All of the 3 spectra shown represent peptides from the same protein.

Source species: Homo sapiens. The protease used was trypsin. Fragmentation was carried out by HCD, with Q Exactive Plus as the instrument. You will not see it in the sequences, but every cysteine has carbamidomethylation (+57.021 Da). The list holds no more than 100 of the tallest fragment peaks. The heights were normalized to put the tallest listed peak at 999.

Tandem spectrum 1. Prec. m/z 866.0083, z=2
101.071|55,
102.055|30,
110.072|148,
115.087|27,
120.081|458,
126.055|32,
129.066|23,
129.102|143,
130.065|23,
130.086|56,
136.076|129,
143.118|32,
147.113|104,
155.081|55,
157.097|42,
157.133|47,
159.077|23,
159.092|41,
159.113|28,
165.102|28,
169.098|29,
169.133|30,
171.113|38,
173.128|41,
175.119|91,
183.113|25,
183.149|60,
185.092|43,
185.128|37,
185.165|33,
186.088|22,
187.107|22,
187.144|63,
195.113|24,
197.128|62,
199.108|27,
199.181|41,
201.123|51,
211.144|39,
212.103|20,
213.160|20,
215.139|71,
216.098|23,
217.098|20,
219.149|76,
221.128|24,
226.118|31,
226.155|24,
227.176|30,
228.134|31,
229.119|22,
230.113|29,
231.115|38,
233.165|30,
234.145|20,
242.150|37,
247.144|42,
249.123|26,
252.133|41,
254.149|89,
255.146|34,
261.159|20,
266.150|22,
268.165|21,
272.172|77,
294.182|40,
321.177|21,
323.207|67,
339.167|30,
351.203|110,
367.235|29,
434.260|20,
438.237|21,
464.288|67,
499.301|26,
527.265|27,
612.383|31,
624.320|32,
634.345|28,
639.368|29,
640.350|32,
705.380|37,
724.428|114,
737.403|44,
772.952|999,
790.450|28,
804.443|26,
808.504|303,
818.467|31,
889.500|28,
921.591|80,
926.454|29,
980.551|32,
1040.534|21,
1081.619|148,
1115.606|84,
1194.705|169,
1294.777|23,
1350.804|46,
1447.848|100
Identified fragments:
* 175.119 = y1
* 272.172 = y2
* 499.301 = y4
* 612.383 = y5
* 808.504 = y7
* 921.591 = y8
* 1081.619 = y9
* 1194.705 = y10
* 1350.804 = y12
* 1447.848 = y13
* 724.428 = y13++
* 772.952 = y14++
* 187.107 = b2
* 438.237 = b5
* 255.146 = y2-NH3
* 169.098 = b2-H2O
* 266.150 = b3-H2O
* 159.113 = a2
* 252.133 = internal PPG
* 254.149 = internal PGV
* 339.167 = internal SPPG
* 351.203 = internal PPGV
* 367.235 = internal PGVL
* 464.288 = internal PPGVL
* 527.265 = internal PGVLC
* 624.320 = internal PPGVLC
* 640.350 = internal PGVLCL
Peptide: VSPPGVLCLPVLNIPR (almost certain, 99%)

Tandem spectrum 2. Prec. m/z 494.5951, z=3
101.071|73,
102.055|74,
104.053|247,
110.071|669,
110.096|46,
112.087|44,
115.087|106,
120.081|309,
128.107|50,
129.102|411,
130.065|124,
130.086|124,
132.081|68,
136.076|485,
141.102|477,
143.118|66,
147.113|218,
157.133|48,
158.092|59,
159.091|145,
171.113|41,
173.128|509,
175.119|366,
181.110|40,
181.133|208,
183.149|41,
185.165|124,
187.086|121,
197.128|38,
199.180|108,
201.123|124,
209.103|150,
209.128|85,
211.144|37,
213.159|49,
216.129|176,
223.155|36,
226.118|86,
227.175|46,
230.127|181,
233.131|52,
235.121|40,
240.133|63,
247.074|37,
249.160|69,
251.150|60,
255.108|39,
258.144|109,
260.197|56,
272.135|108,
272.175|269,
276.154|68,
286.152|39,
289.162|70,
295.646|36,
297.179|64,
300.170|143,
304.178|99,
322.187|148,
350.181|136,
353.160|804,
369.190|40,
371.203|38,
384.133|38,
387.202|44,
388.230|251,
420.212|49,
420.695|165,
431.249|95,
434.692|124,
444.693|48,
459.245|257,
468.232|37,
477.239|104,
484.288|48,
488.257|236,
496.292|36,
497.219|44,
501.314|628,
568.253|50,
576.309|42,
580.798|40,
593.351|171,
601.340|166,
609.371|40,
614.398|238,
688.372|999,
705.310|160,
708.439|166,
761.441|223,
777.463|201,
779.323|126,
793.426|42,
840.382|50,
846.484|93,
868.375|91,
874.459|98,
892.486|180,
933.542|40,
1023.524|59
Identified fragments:
* 175.119 = y1
* 289.162 = y2
* 388.230 = y3
* 501.314 = y4
* 614.398 = y5
* 777.463 = y6
* 892.486 = y7
* 1023.524 = y8
* 580.798 = y9++
* 209.103 = b2
* 322.187 = b3
* 459.245 = b4
* 230.127 = b4++
* 295.646 = b5++
* 705.310 = b6
* 353.160 = b6++
* 868.375 = b7
* 434.692 = b7++
* 158.092 = y1-NH3
* 272.135 = y2-NH3
* 371.203 = y3-NH3
* 484.288 = y4-NH3
* 304.178 = b3-H2O
* 181.110 = a2
* 431.249 = a4
* 840.382 = a7
* 384.133 = internal HMD
* 497.219 = internal LHMD
* 104.053 = imm M
* 110.071 = imm H
* 112.087 = imm R-NH3
* 136.076 = imm Y
Peptide: HALHMDYILVNR (almost certain, 99%)

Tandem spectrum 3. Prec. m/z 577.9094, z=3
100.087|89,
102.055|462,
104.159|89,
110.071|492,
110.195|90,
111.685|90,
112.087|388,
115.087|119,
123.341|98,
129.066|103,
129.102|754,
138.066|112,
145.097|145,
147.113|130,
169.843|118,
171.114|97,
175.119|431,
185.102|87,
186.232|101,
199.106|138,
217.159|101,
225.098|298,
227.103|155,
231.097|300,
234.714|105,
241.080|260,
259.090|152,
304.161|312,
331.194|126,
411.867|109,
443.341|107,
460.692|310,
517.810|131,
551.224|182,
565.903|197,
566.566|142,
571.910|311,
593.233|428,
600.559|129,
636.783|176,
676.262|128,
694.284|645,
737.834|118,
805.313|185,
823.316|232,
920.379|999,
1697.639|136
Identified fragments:
* 175.119 = y1
* 304.161 = y2
* 593.233 = y4
* 694.284 = y5
* 823.316 = y6
* 920.379 = y7
* 460.692 = y7++
* 636.783 = y10++
* 259.090 = b2
* 676.262 = y5-H2O
* 805.313 = y6-H2O
* 241.080 = b2-H2O
* 102.055 = a1
* 231.097 = a2
* 571.910 = prec-H2O+++
* 199.106 = internal PE-CO
* 225.098 = internal SH
* 227.103 = internal PE
* 110.071 = imm H
* 112.087 = imm R-NH3
Peptide: EENSHSKPETCEER (highly likely, 90%)

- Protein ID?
  Protein prune homolog 2 (PRUNE2, Q8WUY3).